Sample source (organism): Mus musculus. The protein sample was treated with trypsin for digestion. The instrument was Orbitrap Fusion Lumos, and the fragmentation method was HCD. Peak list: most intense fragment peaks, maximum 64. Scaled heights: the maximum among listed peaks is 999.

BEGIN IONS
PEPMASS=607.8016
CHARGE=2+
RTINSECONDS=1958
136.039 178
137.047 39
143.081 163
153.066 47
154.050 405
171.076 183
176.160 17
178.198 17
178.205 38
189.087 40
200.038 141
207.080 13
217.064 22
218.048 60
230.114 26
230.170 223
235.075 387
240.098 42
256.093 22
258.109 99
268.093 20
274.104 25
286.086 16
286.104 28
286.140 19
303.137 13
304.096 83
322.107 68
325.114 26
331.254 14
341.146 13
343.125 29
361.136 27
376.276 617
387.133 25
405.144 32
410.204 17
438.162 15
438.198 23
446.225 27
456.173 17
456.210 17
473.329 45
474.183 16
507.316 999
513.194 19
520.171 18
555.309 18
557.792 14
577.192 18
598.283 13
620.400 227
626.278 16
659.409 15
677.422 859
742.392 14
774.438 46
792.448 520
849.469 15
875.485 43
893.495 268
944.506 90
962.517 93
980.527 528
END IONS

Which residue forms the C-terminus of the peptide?
Lysine (K)

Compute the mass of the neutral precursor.
1213.589 Da, calculated as (m/z − 1.00728) × 2.

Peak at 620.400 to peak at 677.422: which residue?
The spacing comes out at 57.022. That corresponds to glycine (G), residue mass 57.021.

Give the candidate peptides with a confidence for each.
SM(ox)STDGLMK(tmt) (secure)

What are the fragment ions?
507.316 y2+
677.422 y4+
376.276 y1+
980.527 y7+
792.448 y5+
235.075 b2+
893.495 y6+
620.400 y3+
230.170 cleaved tag
171.076 b2-CH4SO+
258.109 b3-CH4SO+
962.517 y7-H2O+
304.096 b3-H2O+
322.107 b3+
774.438 y5-H2O+
875.485 y6-H2O+
189.087 internal-ST
405.144 b4-H2O+
361.136 internal-STDG
274.104 internal-TDG
256.093 internal-TDG-H2O
217.064 b2-H2O+
286.140 internal-DGL
577.192 b6-H2O+
520.171 b5-H2O+
474.183 b5-CH4SO+
659.409 y4-H2O+
207.080 a2+

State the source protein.
Citrate synthase, mitochondrial (Cs, Q9CZU6), residues 451 to 459.